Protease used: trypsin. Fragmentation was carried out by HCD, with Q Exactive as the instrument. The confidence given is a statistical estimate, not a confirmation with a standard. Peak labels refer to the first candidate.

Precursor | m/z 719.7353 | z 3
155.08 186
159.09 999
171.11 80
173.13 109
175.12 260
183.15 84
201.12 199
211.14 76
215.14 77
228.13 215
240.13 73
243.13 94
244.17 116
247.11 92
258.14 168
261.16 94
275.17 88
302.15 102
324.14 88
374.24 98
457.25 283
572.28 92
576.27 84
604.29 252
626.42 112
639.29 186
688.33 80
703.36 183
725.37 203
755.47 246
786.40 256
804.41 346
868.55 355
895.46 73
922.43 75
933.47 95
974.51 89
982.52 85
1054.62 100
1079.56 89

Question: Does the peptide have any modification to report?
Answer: No reportable modification.

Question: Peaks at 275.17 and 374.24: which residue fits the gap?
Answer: Between the peaks lies a gap of 99.07, matching valine (V), for which the residue mass is 99.07.

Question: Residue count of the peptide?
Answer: 19 residues.

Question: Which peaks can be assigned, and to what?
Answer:
y2	275.17
y3	374.24
y5	604.29
y6	703.36
y7	804.41
y9	974.51
b6	626.42
b7	755.47
b8	868.55
b9	1054.62
y2-NH3	258.14
y7-H2O	786.40
int GL	171.11
int TV-CO	173.13
int TV	201.12
int LT	215.14
int VQ	228.13
int IE	243.13
imm(W)	159.09

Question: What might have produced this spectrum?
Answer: KGLTLIELWEGLTVDDVQK, 99%

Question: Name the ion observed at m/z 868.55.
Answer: m/z: 868.55 | Ion: b8 | Description: the first 8 residues (KGLTLIEL), charge 1+

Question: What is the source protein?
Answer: Succinyl-CoA:3-ketoacid coenzyme A transferase 1, mitochondrial (OXCT1, P55809), residues 482 to 500.

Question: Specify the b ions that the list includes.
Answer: b6, b7, b8 and b9.

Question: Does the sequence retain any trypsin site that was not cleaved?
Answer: The number of missed sites is 1: after K1.